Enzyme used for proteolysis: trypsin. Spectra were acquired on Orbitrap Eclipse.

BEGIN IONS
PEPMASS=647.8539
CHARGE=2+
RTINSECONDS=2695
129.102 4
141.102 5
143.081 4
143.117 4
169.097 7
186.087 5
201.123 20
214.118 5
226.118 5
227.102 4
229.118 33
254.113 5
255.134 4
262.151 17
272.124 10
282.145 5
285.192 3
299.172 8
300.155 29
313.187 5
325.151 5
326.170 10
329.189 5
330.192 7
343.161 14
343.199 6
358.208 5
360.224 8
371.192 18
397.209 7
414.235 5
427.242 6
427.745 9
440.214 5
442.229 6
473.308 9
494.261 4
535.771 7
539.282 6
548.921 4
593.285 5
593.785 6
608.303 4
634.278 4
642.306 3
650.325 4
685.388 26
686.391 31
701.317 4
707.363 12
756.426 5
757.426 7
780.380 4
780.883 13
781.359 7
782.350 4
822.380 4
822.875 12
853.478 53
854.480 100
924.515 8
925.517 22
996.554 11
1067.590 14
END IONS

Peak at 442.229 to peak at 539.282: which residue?
The separation is 97.053, consistent with proline (P) at residue mass 97.053.

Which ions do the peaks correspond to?
129.102 [y1-H2O], 201.123 [a2], 214.118 [AAA internal], 229.118 [b2], 254.113 [EAA-H2O internal], 272.124 [EAA internal], 282.145 [b3-H2O], 300.155 [b3], 326.170 [PDI internal], 343.161 [DIN internal], 343.199 [y6²⁺], 360.224 [y3], 371.192 [b4], 397.209 [APDI internal], 414.235 [a5], 427.242 [y8²⁺], 440.214 [PDIN internal], 442.229 [b5], 473.308 [y4], 494.261 [PAPDI internal], 539.282 [b6], 608.303 [PAPDIN internal], 685.388 [y6], 756.426 [y7], 853.478 [y8], 924.515 [y9]

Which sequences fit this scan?
VEAAAPAPDINVK
Assignment confidence: firm, 99%